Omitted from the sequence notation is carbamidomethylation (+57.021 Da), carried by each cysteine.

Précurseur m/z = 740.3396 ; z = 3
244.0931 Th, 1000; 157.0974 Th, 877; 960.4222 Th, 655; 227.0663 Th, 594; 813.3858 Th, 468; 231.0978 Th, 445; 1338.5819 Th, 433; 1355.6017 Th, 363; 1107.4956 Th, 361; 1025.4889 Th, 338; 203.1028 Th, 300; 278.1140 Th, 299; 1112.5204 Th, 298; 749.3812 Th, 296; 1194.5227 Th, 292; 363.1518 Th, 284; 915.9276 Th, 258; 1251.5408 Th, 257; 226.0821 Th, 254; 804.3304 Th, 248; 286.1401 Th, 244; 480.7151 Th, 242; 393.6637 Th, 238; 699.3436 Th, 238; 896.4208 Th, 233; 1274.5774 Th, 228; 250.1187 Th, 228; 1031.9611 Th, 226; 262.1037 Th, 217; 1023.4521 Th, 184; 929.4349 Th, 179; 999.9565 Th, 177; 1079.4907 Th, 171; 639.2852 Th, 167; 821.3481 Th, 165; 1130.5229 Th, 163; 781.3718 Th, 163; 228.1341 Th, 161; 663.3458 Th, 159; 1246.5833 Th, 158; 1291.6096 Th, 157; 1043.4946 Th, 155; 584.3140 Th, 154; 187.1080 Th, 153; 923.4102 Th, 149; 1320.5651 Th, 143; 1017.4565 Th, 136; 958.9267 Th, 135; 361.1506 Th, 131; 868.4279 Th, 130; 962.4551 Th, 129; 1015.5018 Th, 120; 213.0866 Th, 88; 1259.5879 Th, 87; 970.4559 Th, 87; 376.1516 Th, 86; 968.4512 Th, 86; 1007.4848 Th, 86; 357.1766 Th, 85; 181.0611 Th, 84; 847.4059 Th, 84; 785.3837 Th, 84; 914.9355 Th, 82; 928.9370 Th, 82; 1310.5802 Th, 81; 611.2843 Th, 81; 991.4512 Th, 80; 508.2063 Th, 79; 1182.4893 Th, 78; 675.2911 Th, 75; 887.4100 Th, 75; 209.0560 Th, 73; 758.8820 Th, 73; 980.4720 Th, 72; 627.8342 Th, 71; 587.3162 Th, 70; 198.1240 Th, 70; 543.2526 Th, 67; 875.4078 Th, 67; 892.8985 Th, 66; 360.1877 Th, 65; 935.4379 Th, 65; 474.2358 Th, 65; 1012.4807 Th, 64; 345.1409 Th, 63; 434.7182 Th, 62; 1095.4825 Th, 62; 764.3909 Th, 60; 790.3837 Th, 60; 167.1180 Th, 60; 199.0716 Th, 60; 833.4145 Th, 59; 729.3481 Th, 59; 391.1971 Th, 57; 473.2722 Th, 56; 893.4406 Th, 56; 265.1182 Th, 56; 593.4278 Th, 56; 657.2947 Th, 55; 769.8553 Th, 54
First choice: GVEAARDNM[Oxidation]FSGSKINYTEN
Confidence in the match: near certain
Modified residues: oxidation on M9; Formula: C92H143N27O35S; Error: +0.4 ppm; Cleavages seen: 15 of 19; From protein: Glucose-6-phosphate isomerase (Gpi, P06745); Observed mass: 2217.997 Da; Residues whose order the peaks leave open: G1-V2, A5-R6, K14-I15, E19-N20
Fragment assignments:
* 262.1037 = y2+
* 363.1518 = y3+
* 1025.4889 = y9+
* 1112.5204 = y10+
* 1259.5879 = y11+
* 1031.9611 = y18++
* 157.0974 = b2+
* 286.1401 = b3+
* 357.1766 = b4+
* 584.3140 = b6+
* 699.3436 = b7+
* 813.3858 = b8+
* 960.4222 = b9+
* 480.7151 = b9++
* 1107.4956 = b10+
* 1194.5227 = b11+
* 1251.5408 = b12+
* 1338.5819 = b13+
* 790.3837 = b15++
* 847.4059 = b16++
* 928.9370 = b17++
* 244.0931 = y2-H2O+
* 345.1409 = y3-H2O+
* 508.2063 = y4-H2O+
* 1007.4848 = y9-H2O+
* 1095.4825 = y10-NH3+
* 887.4100 = y15-H2O++
* 923.4102 = y16-NH3++
* 958.9267 = y17-NH3++
* 999.9565 = y18-CH4SO++
* 1023.4521 = y18-NH3++
* 896.4208 = b9-CH4SO+
* 1043.4946 = b10-CH4SO+
* 1130.5229 = b11-CH4SO+
* 1274.5774 = b13-CH4SO+
* 1320.5651 = b13-H2O+
* 781.3718 = b15-H2O++
* 970.4559 = b18-H2O++
* 1079.4907 = a10+
* 1310.5802 = a13+
* 203.1028 = int(TE-CO)
* 213.0866 = int(TE-H2O)
* 228.1341 = int(IN)
* 231.0978 = int(TE)
* 250.1187 = int(NY-CO)
* 265.1182 = int(YT)
* 278.1140 = int(NY)
* 360.1877 = int(SGSK)
* 391.1971 = int(INY)
* 929.4349 = b17++ isotope

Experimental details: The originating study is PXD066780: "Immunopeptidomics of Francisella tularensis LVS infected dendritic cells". Digestion: none; peptides measured without protease treatment. The experiment used Q Exactive as its mass spectrometer.